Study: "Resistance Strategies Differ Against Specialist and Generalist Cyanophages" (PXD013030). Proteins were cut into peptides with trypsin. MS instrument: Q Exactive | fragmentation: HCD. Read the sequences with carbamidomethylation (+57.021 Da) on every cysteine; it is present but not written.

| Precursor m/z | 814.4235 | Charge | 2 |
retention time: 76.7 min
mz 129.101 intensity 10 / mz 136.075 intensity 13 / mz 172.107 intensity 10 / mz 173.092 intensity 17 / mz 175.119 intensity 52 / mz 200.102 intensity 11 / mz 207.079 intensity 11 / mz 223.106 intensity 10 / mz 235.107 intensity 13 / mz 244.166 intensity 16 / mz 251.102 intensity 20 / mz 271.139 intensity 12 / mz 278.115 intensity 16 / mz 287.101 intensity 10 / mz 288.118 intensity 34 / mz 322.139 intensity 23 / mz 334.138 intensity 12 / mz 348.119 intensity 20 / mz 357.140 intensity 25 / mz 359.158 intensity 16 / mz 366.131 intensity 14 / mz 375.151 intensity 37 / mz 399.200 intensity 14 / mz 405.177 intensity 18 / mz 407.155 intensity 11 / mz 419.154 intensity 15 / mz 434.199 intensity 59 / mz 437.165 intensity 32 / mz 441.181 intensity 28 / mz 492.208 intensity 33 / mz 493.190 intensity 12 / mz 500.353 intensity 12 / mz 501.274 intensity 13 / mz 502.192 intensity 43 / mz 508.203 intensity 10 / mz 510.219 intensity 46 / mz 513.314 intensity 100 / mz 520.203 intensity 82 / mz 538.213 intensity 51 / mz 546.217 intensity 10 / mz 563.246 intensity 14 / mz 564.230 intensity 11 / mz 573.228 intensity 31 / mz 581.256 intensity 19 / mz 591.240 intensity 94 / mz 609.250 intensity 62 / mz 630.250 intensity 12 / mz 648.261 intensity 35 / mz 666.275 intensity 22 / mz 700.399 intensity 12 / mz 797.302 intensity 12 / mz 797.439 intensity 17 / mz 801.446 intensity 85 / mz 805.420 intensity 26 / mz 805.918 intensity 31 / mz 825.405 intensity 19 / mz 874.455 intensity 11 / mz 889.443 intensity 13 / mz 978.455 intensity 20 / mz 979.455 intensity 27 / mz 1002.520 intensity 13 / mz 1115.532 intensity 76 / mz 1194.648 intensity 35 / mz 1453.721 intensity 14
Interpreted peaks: 175.119 y1 | 359.158 internal VDSG | 434.199 y4 | 513.314 b4 | 805.420 prec-18^2 | 805.918 prec-18^2 M+1 | 1115.532 y10 | 1194.648 b10 | 1453.721 b13
Proposed sequence: LRKDPLEQVDSGDR 60%
Precursor neutral mass: 1626.832 Da